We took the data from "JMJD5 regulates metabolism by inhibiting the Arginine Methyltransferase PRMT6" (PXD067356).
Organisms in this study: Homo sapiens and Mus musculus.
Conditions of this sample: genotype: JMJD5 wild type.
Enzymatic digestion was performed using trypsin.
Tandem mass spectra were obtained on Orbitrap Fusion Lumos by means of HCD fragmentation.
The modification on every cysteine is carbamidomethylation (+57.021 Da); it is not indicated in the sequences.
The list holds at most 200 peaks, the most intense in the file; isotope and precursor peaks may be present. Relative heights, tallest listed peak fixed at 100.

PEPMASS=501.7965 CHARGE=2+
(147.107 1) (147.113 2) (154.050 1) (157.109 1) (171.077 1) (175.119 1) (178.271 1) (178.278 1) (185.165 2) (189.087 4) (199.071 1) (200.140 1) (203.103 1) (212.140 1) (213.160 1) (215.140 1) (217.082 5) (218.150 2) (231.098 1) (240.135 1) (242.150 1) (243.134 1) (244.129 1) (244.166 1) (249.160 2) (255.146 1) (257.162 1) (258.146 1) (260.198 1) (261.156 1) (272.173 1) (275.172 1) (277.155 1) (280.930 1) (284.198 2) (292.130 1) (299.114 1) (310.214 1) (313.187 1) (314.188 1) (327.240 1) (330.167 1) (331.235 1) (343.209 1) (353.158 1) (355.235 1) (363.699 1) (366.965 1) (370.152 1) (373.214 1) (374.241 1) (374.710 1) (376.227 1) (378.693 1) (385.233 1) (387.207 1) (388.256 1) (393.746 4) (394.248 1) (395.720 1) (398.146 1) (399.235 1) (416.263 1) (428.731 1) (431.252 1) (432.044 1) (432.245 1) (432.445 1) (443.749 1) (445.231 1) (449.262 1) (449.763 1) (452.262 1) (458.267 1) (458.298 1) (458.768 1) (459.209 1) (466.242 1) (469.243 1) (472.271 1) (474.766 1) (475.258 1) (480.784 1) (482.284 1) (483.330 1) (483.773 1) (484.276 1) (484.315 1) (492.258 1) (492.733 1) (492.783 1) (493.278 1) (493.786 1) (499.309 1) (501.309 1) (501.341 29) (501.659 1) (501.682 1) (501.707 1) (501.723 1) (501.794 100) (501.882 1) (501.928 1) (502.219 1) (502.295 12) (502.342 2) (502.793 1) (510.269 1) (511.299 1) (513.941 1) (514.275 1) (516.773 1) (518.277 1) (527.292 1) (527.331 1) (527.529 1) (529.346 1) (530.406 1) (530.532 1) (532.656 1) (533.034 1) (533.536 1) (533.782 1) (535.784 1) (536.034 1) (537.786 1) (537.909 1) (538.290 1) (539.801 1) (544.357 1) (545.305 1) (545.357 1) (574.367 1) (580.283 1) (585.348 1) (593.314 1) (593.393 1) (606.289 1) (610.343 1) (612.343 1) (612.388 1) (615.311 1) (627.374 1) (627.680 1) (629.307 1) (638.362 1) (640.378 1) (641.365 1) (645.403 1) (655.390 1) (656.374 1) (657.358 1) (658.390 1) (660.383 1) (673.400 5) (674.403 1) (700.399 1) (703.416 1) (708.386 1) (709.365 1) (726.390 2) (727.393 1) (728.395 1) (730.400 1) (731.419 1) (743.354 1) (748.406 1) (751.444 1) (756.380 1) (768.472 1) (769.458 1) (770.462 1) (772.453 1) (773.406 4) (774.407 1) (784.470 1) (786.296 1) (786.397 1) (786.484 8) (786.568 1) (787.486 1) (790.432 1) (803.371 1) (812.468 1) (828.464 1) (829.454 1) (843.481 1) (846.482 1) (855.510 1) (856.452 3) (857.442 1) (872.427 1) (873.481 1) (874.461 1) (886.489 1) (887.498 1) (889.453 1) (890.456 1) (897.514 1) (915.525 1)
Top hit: VLYQRAPR
ID confidence: 95%
Formula: C45H75N15O11; Share of listed intensity explained: 46%; Cleavages seen: 7 of 7; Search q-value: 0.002; Neutral mass: 1001.578 Da
Annotation:
501.794 → p++
773.406 → y6-NH3
185.165 → a2
493.278 → p-NH3++
886.489 → y7-NH3
213.160 → b2
610.343 → y5-NH3
343.209 → y3
387.207 → y6-NH3++
175.119 → y1
482.284 → y4-NH3
790.432 → y6
452.262 → y7++
660.383 → b5
395.720 → y6++
443.749 → y7-NH3++
731.419 → b6
774.407 → y6-NH3 13C
272.173 → y2
255.146 → y2-NH3
314.188 → y5++
499.309 → y4
887.498 → y7-NH3 13C
376.227 → b3
627.374 → y5
157.109 → y1-H2O
Probably co-isolated: SEIERLQK/2 at m/z 501.78, with y1 147.113, b2 217.082, y2 275.172, b3 330.167, y3 388.256, b4 459.209, y4 544.357, b5 615.311, y5 673.400, b6 728.395, y6 786.484, b7 856.452, y7 915.525